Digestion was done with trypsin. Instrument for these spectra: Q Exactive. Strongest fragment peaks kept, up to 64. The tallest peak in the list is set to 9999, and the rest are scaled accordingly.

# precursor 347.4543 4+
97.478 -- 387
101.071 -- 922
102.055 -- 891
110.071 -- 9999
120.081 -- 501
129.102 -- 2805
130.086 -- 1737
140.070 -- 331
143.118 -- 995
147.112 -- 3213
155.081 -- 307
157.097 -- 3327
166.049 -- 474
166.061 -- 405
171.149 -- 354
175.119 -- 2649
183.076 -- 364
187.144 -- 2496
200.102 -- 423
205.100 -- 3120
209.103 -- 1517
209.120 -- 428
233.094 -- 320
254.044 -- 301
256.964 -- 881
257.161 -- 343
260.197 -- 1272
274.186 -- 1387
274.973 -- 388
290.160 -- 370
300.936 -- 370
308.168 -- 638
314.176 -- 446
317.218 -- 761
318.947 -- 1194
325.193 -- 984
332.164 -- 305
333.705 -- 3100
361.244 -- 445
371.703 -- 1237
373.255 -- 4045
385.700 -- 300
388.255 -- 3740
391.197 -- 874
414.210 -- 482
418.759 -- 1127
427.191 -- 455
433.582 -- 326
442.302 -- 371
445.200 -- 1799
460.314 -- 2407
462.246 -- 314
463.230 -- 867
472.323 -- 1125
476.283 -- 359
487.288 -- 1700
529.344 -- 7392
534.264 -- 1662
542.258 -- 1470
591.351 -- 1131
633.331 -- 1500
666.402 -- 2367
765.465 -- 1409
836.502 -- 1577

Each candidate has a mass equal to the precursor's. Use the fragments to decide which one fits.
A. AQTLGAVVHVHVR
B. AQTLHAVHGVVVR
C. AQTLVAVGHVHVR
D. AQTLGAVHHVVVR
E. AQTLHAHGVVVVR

Chosen: B (AQTLHAVHGVVVR).

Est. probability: 0.99
Ion assignments: imm H 110.071 | y5 529.344 | y3 373.255 | internal-GV 157.097 | y6++ 333.705 | internal-GV-CO 129.102 | y1 175.119 | y6 666.402 | y9++ 487.288 | b5-NH3 534.264 | y8 836.502 | internal-HA 209.103 | y7 765.465 | y2 274.186 | y8++ 418.759 | y4 472.323 | y9+++ 325.193 | imm Q 101.071 | internal-HAV 308.168 | b2 200.102 | b2-NH3 183.076 | y2-NH3 257.161